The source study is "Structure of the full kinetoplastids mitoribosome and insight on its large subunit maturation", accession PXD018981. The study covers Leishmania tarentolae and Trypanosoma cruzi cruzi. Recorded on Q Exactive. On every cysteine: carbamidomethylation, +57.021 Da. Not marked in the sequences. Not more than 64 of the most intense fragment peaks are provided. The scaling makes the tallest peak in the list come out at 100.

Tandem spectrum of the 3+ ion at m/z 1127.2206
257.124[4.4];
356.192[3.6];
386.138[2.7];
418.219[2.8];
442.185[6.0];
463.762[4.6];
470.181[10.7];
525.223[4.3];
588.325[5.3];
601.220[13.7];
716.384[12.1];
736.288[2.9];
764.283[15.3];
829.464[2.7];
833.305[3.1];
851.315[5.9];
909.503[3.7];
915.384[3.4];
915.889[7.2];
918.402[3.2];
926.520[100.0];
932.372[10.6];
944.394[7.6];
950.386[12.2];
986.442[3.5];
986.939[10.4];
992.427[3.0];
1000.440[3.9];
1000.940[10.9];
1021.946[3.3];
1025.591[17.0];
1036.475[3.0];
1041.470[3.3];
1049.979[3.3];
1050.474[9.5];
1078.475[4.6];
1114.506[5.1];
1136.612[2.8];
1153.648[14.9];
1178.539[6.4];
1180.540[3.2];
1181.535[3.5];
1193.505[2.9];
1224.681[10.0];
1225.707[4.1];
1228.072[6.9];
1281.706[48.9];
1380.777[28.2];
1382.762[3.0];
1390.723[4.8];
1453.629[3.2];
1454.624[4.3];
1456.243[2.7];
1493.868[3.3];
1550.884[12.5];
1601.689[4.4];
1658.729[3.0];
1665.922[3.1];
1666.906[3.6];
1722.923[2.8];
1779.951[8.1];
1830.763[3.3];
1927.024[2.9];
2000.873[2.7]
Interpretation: GSMHM(+15.99)YSVK(+42.01)NNFFGGNGIVGAQVPIGAGLGWR (leaning, 65%) or GSM(+15.99)HMYSVK(+42.01)NNFFGGNGIVGAQVPIGAGLGWR (doubtful, 30%)
Observed mass: 3378.640 Da
Interpreted peaks under the best match: 418.219 (y3 +GWR); 588.325 (y5 +GL); 716.384 (y7 +GA); 829.464 (y8 +I); 926.520 (y9 +P); 463.762 (y9++); 1025.591 (y10 +V); 1153.648 (y11 +Q); 1224.681 (y12 +A); 1281.706 (y13 +G); 1380.777 (y14 +V); 1493.868 (y15 +I); 1550.884 (y16 +G); 1193.505 (b10); 1454.624 (b12 +NF); 1601.689 (b13 +F); 1658.729 (b14 +G); 915.384 (b16++ +GN); 1000.440 (b18++ +GI); 1049.979 (b19++ +V); 1078.475 (b20++ +G); 909.503 (y9-NH3); 1136.612 (y11-NH3); 1041.470 (b19-NH3++); 257.124 (internal GAQ); 356.192 (internal VGAQ); 915.889 (b16++ 13C)